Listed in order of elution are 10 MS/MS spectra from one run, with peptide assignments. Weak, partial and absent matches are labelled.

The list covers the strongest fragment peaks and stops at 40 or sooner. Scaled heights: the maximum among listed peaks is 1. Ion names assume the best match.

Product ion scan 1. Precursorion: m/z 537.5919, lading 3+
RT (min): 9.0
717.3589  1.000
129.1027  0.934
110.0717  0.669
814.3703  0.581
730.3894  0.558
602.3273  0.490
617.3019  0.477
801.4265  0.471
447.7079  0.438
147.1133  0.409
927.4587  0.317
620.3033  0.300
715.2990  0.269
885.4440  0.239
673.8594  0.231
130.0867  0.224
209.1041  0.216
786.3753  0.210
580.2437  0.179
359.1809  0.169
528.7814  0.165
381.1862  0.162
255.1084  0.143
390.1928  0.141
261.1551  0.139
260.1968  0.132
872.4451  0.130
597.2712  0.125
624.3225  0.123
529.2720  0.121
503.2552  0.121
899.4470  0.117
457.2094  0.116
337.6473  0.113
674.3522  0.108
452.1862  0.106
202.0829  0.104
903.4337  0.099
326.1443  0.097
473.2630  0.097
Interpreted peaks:
- 147.1133: y1
- 261.1551: y3
- 620.3033: y6
- 717.3589: y7
- 359.1809: y7^2
- 903.4337: y9
- 209.1041: b2
- 452.1862: b4
- 580.2437: b5
- 390.1928: b7^2
- 447.7079: b8^2
- 129.1027: y1-18
- 130.0867: y1-17
- 814.3703: y8-18
- 381.1862: b7-18^2
- 457.2094: int DPPF
- 110.0717: H immonium
Candidates:
1. HAENQKADPPFDGGK (0.99)
Precursor mass error: +3.3 ppm; Backbone bonds with an ion: 9 of 14
Likely also present: GGSAALNEQAR, charge 2, m/z 537.27; its peaks: b3 202.0829, y4 503.2552, y5 617.3019, y7 801.4265

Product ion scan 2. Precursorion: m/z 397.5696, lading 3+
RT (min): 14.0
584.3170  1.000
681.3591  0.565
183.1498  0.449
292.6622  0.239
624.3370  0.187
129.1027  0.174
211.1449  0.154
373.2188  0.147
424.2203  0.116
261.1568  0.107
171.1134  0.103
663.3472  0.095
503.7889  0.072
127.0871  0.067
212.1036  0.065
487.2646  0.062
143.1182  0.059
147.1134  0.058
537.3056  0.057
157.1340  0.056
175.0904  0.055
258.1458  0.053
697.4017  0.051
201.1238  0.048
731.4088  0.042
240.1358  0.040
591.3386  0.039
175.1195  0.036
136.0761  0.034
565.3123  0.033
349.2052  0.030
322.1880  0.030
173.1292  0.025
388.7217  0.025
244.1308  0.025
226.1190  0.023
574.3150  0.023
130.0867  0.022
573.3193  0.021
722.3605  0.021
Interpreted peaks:
- 175.1195: y1
- 731.4088: y6
- 503.7889: y8^2
- 157.1340: a2
Candidates:
1. AIFKEIKEGR (0.90)
Precursor mass error: +4.2 ppm; Backbone bonds with an ion: 3 of 9

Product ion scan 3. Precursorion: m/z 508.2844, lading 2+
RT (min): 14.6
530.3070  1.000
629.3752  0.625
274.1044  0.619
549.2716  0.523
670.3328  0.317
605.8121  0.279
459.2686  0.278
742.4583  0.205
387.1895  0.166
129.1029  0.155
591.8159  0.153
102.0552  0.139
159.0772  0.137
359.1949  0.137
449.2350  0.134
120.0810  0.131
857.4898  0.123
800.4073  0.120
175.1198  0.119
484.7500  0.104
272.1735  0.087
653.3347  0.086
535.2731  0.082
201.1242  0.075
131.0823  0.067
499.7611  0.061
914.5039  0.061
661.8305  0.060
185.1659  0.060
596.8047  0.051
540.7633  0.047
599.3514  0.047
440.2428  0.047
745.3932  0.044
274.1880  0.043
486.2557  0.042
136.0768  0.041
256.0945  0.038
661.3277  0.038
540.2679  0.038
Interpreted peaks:
- 175.1198: y1
- 274.1880: y2
- 459.2686: y4
- 530.3070: y5
- 629.3752: y6
- 742.4583: y7
- 857.4898: y8
- 914.5039: y9
- 159.0772: b2
- 274.1044: b3
- 387.1895: b4
- 486.2557: b5
- 256.0945: b3-18
- 131.0823: a2
- 359.1949: a4
Candidates:
1. TGDLVAGQVR (0.99)
Precursor mass error: +8.3 ppm; Backbone bonds with an ion: 8 of 9

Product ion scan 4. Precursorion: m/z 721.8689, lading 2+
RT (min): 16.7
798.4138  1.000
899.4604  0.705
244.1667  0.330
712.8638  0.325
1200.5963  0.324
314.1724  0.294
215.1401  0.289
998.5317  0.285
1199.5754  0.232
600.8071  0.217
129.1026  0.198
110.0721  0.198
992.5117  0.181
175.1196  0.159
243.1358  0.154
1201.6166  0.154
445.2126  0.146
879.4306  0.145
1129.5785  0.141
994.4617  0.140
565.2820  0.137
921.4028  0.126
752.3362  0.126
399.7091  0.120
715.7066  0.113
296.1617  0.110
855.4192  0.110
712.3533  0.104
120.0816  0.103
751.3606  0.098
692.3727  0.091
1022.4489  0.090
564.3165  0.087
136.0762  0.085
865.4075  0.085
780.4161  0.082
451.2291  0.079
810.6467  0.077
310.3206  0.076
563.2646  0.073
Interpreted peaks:
- 798.4138: y7
- 399.7091: y7^2
- 899.4604: y8
- 998.5317: y9
- 1129.5785: y10
- 565.2820: y10^2
- 1200.5963: y11
- 600.8071: y11^2
- 243.1358: b2
- 314.1724: b3
- 445.2126: b4
- 129.1026: y1-18
- 296.1617: b3-18
- 215.1401: a2
- 712.8638: precursor-18^2
Candidates:
1. EIAMVTPPDREGK (0.90)
Precursor mass error: -0.2 ppm; Backbone bonds with an ion: 5 of 12

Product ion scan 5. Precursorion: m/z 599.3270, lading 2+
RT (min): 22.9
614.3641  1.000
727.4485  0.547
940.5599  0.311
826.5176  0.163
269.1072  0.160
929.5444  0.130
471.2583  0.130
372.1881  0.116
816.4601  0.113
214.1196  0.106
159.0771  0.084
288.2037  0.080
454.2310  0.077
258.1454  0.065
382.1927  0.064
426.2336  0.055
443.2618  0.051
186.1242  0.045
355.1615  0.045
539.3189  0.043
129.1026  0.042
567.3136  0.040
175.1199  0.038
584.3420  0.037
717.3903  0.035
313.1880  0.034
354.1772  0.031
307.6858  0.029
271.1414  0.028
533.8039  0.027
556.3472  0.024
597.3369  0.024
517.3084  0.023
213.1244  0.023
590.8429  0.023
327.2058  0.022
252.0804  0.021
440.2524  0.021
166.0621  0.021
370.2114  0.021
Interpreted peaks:
- 175.1199: y1
- 288.2037: y2
- 717.3903: y6
- 816.4601: y7
- 929.5444: y8
- 533.8039: y9^2
- 269.1072: b2
- 382.1927: b3
Candidates:
1. MHIVNVTDLR (0.99)
Precursor mass error: +4.9 ppm; Backbone bonds with an ion: 6 of 9
Likely also present: TGVNVLPATVAR, charge 2, m/z 599.35; its peaks: b2 159.0771, b3 258.1454, b4 372.1881, b5 471.2583, y5 517.3084, b6 584.3420, y6 614.3641, y7 727.4485, y8 826.5176, y9 940.5599

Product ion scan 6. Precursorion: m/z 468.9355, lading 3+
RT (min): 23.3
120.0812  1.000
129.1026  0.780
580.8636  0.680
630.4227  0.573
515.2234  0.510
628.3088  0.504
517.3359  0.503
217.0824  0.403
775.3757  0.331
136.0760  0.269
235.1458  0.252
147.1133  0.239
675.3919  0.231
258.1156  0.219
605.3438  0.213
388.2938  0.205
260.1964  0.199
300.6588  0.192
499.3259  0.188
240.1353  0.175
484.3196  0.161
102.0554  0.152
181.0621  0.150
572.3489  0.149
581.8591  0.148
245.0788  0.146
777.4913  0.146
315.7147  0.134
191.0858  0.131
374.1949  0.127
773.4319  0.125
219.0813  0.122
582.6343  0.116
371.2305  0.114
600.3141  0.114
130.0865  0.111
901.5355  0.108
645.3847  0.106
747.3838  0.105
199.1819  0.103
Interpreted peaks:
- 147.1133: y1
- 260.1964: y2
- 388.2938: y3
- 517.3359: y4
- 630.4227: y5
- 315.7147: y5^2
- 777.4913: y6
- 580.8636: y9^2
- 645.3847: y10^2
- 245.0788: b2
- 515.2234: b4
- 258.1156: b4^2
- 628.3088: b5
- 775.3757: b6
- 129.1026: y1-18
- 130.0865: y1-17
- 499.3259: y4-18
- 572.3489: y9-17^2
- 217.0824: a2
- 600.3141: a5
- 747.3838: a6
- 371.2305: int LEK
- 102.0554: E immonium
- 120.0812: F immonium
Candidates:
1. DENRLFLEKLK (0.99)
Precursor mass error: +5.3 ppm; Backbone bonds with an ion: 9 of 10

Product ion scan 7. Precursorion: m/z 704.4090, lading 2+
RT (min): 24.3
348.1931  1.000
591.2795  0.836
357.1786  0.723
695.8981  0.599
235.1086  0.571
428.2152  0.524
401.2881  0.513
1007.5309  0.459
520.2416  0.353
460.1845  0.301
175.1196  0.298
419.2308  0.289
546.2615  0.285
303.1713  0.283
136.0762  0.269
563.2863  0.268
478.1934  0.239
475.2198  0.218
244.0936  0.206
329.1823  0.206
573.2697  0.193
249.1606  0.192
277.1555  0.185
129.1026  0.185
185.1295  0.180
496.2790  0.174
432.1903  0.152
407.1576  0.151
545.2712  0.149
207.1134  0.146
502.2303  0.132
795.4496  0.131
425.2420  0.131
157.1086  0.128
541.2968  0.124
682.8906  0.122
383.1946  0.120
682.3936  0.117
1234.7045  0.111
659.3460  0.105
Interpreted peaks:
- 175.1196: y1
- 401.2881: y3
- 795.4496: b8
- 1007.5309: b10
- 157.1086: y1-18
- 695.8981: precursor-17^2
Candidates:
1. RQGPAALTPDLLR (0.90)
Precursor mass error: +2.9 ppm; Backbone bonds with an ion: 3 of 12

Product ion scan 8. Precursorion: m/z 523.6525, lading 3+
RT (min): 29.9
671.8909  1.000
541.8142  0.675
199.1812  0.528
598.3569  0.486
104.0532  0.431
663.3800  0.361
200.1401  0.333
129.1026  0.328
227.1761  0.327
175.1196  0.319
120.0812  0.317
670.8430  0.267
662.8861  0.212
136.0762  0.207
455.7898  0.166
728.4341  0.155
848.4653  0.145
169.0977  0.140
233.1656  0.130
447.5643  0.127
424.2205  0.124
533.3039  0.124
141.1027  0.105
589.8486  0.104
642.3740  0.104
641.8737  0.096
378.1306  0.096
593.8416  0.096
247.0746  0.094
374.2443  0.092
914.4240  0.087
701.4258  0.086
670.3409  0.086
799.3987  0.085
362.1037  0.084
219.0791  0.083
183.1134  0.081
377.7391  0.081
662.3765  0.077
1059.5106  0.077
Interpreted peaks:
- 175.1196: y1
- 455.7898: y8^2
- 541.8142: y10^2
- 598.3569: y11^2
- 671.8909: y12^2
- 728.4341: y13^2
- 227.1761: b2
- 374.2443: b3
- 533.3039: y10-17^2
- 589.8486: y11-17^2
- 662.8861: y12-18^2
- 663.3800: y12-17^2
- 199.1812: a2
- 120.0812: F immonium
Candidates:
1. LLFIGDIVGRPGRR (0.90)
Precursor mass error: +2.9 ppm; Backbone bonds with an ion: 6 of 13

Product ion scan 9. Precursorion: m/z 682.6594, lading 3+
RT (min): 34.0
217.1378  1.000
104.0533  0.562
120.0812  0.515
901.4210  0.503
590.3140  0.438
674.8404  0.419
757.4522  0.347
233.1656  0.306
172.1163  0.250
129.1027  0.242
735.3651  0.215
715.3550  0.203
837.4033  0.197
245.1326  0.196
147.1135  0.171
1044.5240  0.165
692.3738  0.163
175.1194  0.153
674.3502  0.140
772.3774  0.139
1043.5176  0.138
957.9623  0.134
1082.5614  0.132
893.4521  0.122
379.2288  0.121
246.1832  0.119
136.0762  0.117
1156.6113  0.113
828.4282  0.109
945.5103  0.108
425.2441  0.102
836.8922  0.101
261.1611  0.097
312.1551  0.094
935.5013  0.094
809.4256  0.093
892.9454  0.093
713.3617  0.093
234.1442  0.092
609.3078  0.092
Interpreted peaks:
- 147.1135: y1
- 246.1832: y2
- 609.3078: y5
- 715.3550: y12^2
- 772.3774: y13^2
- 836.8922: y14^2
- 901.4210: y15^2
- 957.9623: y16^2
- 245.1326: b2
- 129.1027: y1-18
- 217.1378: a2
- 104.0533: M immonium
- 120.0812: F immonium
- 136.0762: Y immonium
Candidates:
1. MIEENPAYRDFATMMVK (0.99)
Precursor mass error: +7.0 ppm; Backbone bonds with an ion: 8 of 16

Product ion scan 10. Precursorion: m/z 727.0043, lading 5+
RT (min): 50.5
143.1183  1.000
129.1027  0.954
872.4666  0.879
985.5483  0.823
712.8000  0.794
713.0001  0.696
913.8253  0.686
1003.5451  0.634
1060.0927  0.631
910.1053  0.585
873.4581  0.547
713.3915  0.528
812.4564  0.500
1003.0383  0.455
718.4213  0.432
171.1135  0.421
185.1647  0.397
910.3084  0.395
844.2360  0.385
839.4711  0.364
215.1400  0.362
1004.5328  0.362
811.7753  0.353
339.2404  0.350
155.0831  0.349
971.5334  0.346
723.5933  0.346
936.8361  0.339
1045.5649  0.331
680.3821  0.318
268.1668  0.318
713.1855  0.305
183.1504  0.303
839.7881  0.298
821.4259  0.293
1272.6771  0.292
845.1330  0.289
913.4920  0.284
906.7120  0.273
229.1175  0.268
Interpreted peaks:
- 821.4259: y7
- 1003.0383: y18^2
- 845.1330: y24^3
- 872.4666: b8
- 985.5483: b9
- 1003.5451: y9-17
- 680.3821: y12-17^2
- 913.4920: b18-17^2
- 723.5933: precursor-17^5
Candidates:
1. KAMLEDIAILTGGTVISEELGLKLDKATIDM[+15.9949]LGR (0.60)

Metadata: Taxon: Desulfofundulus sp. TPOSR. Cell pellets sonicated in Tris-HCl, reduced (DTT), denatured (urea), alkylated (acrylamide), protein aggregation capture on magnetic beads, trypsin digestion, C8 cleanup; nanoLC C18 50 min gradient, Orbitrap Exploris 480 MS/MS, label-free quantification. Conditions of this sample: strain: TPOSR (DSM 110707); genome: GCF_011393055.1; material: cells; treatment: lactate (20 mM) as electron donor; time: mid-exponential phase. Enzyme: trypsin. Note that the data were acquired on Orbitrap Exploris 480 with HCD fragmentation.